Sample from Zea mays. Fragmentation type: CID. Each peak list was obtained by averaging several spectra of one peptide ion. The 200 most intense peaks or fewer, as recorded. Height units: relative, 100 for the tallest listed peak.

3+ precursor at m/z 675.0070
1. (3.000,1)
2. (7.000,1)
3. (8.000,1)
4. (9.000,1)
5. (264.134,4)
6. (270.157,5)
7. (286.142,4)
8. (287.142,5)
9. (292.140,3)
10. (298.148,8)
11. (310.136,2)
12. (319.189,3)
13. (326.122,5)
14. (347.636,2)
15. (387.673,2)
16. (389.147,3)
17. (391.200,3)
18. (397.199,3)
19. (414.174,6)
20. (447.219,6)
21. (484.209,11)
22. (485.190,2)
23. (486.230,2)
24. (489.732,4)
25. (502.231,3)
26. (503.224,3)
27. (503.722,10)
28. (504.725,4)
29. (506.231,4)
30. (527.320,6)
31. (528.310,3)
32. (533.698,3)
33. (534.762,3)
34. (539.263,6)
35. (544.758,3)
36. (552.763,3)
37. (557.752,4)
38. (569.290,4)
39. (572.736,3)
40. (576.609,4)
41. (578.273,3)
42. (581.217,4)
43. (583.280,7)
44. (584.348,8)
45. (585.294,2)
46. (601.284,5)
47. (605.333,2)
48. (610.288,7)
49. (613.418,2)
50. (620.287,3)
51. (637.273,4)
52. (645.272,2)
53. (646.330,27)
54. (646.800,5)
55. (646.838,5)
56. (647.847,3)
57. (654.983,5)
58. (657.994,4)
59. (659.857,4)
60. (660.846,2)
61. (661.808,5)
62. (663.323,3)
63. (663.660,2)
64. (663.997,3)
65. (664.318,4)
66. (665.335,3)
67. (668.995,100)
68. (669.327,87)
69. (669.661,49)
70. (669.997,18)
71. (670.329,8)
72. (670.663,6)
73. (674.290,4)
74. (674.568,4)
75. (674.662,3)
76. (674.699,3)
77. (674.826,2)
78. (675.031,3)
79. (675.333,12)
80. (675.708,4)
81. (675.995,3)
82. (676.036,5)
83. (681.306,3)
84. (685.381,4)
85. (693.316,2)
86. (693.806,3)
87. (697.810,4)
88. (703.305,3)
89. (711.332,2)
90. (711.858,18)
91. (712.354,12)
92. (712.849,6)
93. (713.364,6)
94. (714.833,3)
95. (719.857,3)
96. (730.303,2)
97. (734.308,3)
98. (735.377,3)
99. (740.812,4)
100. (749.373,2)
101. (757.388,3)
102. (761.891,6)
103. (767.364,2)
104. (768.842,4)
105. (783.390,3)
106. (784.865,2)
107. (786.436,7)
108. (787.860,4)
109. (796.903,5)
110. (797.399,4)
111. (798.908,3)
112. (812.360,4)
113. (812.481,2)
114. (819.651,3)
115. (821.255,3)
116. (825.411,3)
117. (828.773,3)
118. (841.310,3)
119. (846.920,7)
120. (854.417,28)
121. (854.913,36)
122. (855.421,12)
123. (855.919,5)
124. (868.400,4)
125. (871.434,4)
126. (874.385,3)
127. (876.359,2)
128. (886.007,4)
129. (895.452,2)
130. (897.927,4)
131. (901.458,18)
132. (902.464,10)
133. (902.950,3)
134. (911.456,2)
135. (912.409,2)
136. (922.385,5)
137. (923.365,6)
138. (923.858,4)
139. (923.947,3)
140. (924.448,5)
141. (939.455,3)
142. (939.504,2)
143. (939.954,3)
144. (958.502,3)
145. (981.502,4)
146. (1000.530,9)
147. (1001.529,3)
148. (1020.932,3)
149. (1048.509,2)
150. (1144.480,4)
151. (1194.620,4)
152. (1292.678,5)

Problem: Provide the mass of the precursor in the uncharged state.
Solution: 2021.999 Da, found by subtracting 1.00728 from the m/z and multiplying the difference by 3.

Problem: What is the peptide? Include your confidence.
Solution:
- W(ox)IDAVMPGHVDTTGGPVVR [0.99]

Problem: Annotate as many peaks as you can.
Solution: 292.140 (internal PGH), 298.148 (b2-18), 391.200 (internal PGHV), 484.209 (b4-18), 502.231 (b4), 503.224 (b9-18(2+)), 506.231 (internal PGHVD), 527.320 (y5), 552.763 (b10-18(2+)), 569.290 (y11(2+)), 583.280 (b5-18), 584.348 (y6), 601.284 (b5), 610.288 (b11-18(2+)), 646.330 (y13(2+)), 646.838 (y13(2+)+i), 668.995 (prec-18(3+)), 669.327 (prec-18(3+)+i), 669.661 (prec-18(3+)+2i), 669.997 (prec-18(3+)+3i), 685.381 (y7), 711.332 (b13-18(2+)), 711.858 (y14(2+)), 712.354 (y14(2+)+i), 712.849 (y14(2+)+2i), 786.436 (y8), 796.903 (y16(2+)), 797.399 (y16(2+)+i), 854.417 (y17(2+)), 854.913 (y17(2+)+i), 855.421 (y17(2+)+2i), 855.919 (y17(2+)+3i), 868.400 (b8-18), 901.458 (y9), 902.464 (y9+i), 1000.530 (y10), 1001.529 (y10+i), 1194.620 (y12)

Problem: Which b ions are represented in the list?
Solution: b4 and b5.

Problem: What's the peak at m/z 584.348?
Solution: That's y6 at m/z 584.348, in other words the last 6 residues (GGPVVR), charge 1+.

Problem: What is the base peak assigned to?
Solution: m/z 668.995 = prec-18(3+); the whole peptide after loss of water.